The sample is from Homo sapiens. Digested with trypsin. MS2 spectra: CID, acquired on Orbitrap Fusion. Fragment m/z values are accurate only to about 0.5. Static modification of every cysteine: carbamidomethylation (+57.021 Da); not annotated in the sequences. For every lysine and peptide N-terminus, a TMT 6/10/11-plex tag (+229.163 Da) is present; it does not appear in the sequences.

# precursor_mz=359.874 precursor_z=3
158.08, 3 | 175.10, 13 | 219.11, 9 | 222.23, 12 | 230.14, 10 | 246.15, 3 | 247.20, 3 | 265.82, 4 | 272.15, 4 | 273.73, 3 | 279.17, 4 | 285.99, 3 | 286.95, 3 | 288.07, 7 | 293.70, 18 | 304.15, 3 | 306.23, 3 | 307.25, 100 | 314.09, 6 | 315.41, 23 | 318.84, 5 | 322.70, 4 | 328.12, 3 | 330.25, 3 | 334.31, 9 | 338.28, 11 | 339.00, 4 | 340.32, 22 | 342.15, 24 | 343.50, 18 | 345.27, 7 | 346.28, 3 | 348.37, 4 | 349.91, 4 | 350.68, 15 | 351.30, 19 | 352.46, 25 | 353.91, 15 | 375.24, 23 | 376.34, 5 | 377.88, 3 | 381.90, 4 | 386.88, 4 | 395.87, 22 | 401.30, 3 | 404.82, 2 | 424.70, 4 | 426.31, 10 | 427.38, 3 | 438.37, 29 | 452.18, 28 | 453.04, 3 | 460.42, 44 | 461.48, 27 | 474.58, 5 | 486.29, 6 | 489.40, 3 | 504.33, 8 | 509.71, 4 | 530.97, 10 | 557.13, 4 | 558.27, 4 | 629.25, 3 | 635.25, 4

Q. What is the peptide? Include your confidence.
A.
#1 GRMESIR (prob. 99%)

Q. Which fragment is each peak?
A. 175.10 (y(1)), 222.23 (b(2) 2+), 352.46 (b(4) 2+), 353.91 (p-H2O 3+), 375.24 (y(3)), 376.34 (y(3) iso1), 395.87 (b(5) 2+), 426.31 (b(2)-NH3), 427.38 (b(2)-NH3 iso1), 452.18 (b(6) 2+), 504.33 (y(4)), 635.25 (y(5))

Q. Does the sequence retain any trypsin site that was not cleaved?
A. Missed after R2; count 1.

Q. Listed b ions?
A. b2, b4, b5 and b6.